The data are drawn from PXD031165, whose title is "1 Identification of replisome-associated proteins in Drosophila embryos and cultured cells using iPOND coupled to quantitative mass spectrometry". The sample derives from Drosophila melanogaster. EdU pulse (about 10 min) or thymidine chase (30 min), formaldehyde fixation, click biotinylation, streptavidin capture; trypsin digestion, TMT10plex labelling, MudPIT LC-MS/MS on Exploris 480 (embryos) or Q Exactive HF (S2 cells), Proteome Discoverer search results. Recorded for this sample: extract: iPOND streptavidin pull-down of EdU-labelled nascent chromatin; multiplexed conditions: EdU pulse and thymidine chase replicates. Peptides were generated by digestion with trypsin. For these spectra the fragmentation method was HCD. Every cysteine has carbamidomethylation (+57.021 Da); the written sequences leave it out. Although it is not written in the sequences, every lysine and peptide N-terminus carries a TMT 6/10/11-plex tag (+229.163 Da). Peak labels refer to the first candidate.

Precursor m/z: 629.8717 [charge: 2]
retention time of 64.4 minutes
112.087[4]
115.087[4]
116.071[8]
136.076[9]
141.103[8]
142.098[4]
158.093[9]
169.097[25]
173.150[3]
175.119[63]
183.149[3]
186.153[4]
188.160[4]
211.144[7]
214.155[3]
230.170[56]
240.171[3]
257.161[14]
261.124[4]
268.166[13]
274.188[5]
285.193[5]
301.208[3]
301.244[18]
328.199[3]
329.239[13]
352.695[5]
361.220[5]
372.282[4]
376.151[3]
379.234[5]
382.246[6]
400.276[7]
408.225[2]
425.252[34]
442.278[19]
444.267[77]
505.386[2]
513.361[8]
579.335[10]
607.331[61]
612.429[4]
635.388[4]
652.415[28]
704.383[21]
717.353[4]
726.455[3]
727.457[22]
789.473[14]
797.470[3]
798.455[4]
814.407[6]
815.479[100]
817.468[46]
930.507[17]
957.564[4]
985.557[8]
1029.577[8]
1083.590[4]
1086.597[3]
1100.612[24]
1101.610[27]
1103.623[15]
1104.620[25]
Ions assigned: y1 +R 175.12, y2 +V 274.19, y4 +PA 442.28, y6 +PL 652.42, y7 +Y 815.48, y8 +D 930.51, b1 +V 329.24, b2 +D 444.27, b3 +Y 607.33, b4 +P 704.38, b5 +L 817.47, b7 +PA 985.56, y1-NH3 158.09, y2-NH3 257.16, y3-NH3 328.20, y4-NH3 425.25, y6-NH3 635.39, y7-NH3 798.46, a1 301.24, a3 579.34, a5 789.47, a7 957.56, internal PA-CO 141.10, internal PA 169.10, internal PL-CO 183.15, internal PL 211.14, internal YP 261.12, internal PAV 268.17, internal DYP 376.15, internal PLPA 379.23, immonium R-NH3 112.09, immonium Y 136.08, intact tag 230.17
Top hit: VDYPLPAVR
Conf.: high, 99%
Mods: only the fixed ones
Precursor mass error: +0.3 ppm
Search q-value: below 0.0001
Precursor neutral mass: 1257.729 Da
Stretches of unproven order: P6-A7